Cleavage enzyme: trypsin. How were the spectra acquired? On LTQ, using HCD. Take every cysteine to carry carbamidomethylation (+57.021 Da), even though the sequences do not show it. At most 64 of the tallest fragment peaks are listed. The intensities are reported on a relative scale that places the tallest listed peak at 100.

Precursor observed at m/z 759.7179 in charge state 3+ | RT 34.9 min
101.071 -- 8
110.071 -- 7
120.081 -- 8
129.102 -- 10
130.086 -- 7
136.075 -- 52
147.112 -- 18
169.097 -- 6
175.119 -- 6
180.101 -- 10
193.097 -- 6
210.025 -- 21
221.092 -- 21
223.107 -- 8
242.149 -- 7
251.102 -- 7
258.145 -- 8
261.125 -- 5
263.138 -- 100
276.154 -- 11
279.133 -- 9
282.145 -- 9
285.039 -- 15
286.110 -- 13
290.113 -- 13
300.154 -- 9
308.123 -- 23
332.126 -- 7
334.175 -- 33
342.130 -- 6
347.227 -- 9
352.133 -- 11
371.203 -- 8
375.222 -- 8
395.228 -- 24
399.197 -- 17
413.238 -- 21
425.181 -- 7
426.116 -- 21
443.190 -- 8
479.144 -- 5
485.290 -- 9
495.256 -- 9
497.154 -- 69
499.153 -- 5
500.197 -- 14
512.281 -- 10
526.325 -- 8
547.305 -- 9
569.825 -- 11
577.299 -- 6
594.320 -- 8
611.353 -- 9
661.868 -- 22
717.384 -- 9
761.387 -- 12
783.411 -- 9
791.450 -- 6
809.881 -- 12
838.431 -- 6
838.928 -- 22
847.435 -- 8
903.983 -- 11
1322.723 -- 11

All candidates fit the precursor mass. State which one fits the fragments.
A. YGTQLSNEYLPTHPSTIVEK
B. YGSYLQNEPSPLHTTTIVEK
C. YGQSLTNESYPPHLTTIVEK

Pick B, YGSYLQNEPSPLHTTTIVEK. The b and y ion matches total 5 for A, 12 for B and 4 for C.

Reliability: near certain
Identified fragments:
101.071 → Q immonium
110.071 → H immonium
129.102 → y_1-H2O
130.086 → y_1-NH3
136.075 → Y immonium
147.112 → y_1
193.097 → a_2
221.092 → b_2
258.145 → y_2-H2O
276.154 → y_2
282.145 → internal PSP
290.113 → b_3-H2O
308.123 → b_3
375.222 → y_3
395.228 → internal PSPL
569.825 → y_10 2+
661.868 → y_12 2+
717.384 → y_13-H2O 2+
783.411 → y_14 2+
791.450 → y_7
838.431 → y_15-H2O 2+
838.928 → y_15-NH3 2+
847.435 → y_15 2+
903.983 → y_16 2+
1322.723 → y_12